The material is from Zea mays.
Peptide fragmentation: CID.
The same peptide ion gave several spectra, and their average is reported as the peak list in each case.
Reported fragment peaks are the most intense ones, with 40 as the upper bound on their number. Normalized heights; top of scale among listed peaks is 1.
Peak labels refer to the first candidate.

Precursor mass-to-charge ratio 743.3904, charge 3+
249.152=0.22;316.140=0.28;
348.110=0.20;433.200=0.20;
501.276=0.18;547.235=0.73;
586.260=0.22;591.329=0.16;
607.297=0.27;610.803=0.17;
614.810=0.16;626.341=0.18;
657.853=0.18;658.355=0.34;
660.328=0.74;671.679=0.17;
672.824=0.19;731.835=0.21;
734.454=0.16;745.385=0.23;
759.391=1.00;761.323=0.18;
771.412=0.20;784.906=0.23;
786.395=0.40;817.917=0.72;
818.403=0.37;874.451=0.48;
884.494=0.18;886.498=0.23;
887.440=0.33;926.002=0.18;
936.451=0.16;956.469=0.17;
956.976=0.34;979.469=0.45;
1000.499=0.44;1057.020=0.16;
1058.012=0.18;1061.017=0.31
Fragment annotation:
mz,ion
547.24,y5
660.33,y6 +L
759.39,y7 +V
887.44,y8 +Q
1000.50,y9 +I
672.82,y12^2 +PSC(cam)
771.41,b6
884.49,b7 +L
614.81,b10^2 +PSC(cam)
784.91,b13^2 +IQV
586.26,internal PSC(cam)IQ
Proposed sequence: MYLLHILPSC(cam)IQVLGDAER
ID confidence: probable
Also possible: none close
Mods: carbamidomethylation on C10
Chemical formula: C99H162N26O28S2
Bond coverage: 7 of 18
Residues whose order the peaks leave open: M1-I6, P8-C10, G15-R19